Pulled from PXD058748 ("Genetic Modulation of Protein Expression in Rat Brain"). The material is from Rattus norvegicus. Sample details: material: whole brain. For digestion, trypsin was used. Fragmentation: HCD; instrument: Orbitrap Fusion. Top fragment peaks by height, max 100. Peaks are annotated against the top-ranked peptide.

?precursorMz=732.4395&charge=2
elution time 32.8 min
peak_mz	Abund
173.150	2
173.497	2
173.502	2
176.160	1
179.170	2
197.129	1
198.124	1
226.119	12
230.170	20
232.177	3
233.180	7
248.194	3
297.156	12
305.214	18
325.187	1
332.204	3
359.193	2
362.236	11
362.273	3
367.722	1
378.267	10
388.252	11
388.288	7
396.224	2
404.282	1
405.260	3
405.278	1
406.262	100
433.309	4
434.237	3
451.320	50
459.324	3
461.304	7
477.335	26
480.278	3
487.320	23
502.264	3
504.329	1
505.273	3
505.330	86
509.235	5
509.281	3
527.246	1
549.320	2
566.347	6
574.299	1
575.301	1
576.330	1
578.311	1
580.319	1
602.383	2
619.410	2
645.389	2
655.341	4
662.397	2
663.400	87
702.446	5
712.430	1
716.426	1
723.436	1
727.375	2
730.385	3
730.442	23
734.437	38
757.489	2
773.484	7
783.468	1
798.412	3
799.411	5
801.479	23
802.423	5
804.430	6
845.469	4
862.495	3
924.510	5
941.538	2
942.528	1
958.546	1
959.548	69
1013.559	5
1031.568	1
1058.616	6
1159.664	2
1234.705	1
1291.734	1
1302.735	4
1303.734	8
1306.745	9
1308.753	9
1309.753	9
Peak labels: 197.129 is int. VP | 198.124 is int. PQ-CO | 226.119 is int. PQ | 297.156 is int. PQA | 305.214 is intact tag | 325.187 is int. VPQ | 367.722 is y4^2 | 378.267 is a1 | 396.224 is int. VPQA | 406.262 is b1 | 433.309 is y1-H2O | 451.320 is y1 | 477.335 is a2 | 480.278 is y6^2 | 487.320 is b2-H2O | 505.330 is b2 | 509.235 is int. PQAPD | 549.320 is y2-NH3 | 566.347 is y2 | 602.383 is b3 | 645.389 is y3-H2O | 663.400 is y3 | 702.446 is a4 | 712.430 is b4-H2O | 716.426 is y4-H2O | 723.436 is parent-H2O^2 | 730.442 is b4 | 734.437 is y4 | 773.484 is a5 | 783.468 is b5-H2O | 801.479 is b5 | 845.469 is y5-NH3 | 862.495 is y5 | 941.538 is y6-H2O | 942.528 is y6-NH3 | 959.548 is y6 | 1013.559 is b7 | 1058.616 is y7
Peptide matches:
1. [TMTpro]-TVPQAPDK[TMTpro] (prob. 0.99)
Molecular formula: C53[13C]14H112N12[15N]4O19 | Precursor error: +0.3 ppm | Intensity explained: 76% | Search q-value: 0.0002 | From protein: G protein-regulated inducer of neurite outgrowth 1 (Gprin1, A0A8I6AJM0) | Residues whose order the peaks leave open: none